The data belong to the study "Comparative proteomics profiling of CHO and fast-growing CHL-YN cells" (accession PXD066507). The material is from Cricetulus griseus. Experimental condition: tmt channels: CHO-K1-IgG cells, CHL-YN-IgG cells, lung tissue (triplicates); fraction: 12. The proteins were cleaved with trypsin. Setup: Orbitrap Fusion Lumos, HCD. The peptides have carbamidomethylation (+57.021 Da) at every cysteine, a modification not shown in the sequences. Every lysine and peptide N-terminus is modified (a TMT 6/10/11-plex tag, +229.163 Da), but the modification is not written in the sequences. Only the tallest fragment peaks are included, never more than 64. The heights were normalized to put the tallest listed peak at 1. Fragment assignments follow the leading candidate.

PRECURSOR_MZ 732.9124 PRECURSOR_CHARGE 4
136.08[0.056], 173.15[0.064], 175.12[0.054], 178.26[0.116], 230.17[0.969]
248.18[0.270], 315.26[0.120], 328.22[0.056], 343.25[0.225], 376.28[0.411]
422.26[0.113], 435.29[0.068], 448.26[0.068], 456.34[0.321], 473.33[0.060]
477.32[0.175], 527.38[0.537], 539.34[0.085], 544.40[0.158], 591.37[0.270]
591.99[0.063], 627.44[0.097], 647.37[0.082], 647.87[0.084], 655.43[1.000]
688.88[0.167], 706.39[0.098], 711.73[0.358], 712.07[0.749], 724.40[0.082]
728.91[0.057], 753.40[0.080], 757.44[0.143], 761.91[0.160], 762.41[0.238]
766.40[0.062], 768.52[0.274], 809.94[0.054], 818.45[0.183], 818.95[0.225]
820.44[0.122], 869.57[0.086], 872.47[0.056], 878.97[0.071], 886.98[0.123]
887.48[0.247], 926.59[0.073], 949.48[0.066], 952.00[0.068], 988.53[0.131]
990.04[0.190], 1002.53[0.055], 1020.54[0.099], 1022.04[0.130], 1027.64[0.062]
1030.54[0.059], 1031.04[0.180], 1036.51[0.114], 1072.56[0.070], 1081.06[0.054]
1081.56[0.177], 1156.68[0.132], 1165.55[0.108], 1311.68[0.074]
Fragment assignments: [(376.28, "y1 +K"), (477.32, "y2 +T"), (591.37, "y3 +N"), (706.39, "y4 +D"), (820.44, "y5 +N"), (949.48, "y6 +E"), (1036.51, "y7 +S"), (1165.55, "y8 +E"), (761.91, "y9++ +K"), (818.45, "y10++ +L"), (886.98, "y11++ +H"), (1030.54, "y14++ +GTE"), (1081.06, "y15++ +T"), (343.25, "b1 +I"), (456.34, "b2 +L"), (527.38, "b3 +A"), (655.43, "b4 +Q"), (768.52, "b5 +I"), (869.57, "b6 +T"), (926.59, "b7 +G"), (1027.64, "b8 +T"), (1156.68, "b9 +E"), (647.37, "b10++ +H"), (753.40, "y9-NH3++"), (809.94, "y10-NH3++"), (1072.56, "y15-NH3++"), (315.26, "a1"), (627.44, "a4"), (230.17, "cleaved tag"), (647.87, "b10++ M+1"), (762.41, "y9++ M+1"), (818.95, "y10++ M+1"), (887.48, "y11++ M+1")]
Call: ILAQITGTEHLKESENDNTK (0.99)
Modified residues: only the fixed ones
Elemental formula: C118[13C]12H217N30[15N]3O42
Monoisotopic mass: 2927.6173 Da
Mass error: +1.1 ppm
Intensity explained: 63%
Backbone bonds with an ion: 19 of 19
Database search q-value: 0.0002
Observed mass: 2927.620 Da
Residues the ladder does not order: none